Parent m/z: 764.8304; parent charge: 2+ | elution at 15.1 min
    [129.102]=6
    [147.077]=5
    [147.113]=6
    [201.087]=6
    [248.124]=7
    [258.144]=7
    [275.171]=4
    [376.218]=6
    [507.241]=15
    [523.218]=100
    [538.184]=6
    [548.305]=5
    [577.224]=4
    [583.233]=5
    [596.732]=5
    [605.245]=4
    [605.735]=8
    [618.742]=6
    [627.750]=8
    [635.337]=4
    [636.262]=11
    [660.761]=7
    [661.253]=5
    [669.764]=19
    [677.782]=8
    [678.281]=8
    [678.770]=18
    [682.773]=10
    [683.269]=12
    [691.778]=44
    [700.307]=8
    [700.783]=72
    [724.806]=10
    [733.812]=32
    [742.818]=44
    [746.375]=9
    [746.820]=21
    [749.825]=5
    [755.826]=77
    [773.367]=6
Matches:
* EAAAQQQESATTQK, carrying a calcium ion in place of two protons (+37.947 Da) at an undetermined site (prob. 70%)
* other (prob. 30%)
Assignments: 129.10 y1-H2O | 147.11 y1 | 201.09 b2 | 258.14 y2-NH3 | 275.17 y2 | 376.22 y3 | 548.31 y5 | 635.34 y6 | 700.31 y13^2 | 755.83 prec-H2O^2

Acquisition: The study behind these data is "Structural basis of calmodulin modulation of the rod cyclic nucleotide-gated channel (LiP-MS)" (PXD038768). Species of origin: Bos taurus. Recorded for this sample: material: rod outer segment membranes. Protein digestion was performed with trypsin. Spectra from Orbitrap Exploris 480, fragmentation method HCD.